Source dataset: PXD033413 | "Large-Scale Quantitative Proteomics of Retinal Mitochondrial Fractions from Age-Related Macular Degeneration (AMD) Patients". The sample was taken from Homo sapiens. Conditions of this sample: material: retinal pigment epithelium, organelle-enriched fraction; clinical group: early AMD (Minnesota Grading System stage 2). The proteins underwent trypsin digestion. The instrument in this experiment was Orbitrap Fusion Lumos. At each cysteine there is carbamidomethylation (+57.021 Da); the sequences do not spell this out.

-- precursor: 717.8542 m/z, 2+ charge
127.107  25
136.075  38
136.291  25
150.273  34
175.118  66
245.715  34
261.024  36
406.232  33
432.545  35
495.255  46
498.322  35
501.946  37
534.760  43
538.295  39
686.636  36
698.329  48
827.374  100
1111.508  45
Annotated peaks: {"imm Y": 136.075, "y1+": 175.118, "b5+": 495.255, "y5+": 698.329, "y6+": 827.374, "y9+": 1111.508}
Hits:
- (pyro)-QVINGIESCLYR: 90%
Mods: cyclisation to pyroglutamate on the N-terminus | Chemical formula: C62H99N17O20S | Calculated mass: 1433.6973 Da | Explained intensity: 45% | Taxon: Homo sapiens | Precursor neutral mass: 1433.694 Da | Residues whose order the peaks leave open: Q1-I3, N4-G5, S8-Y11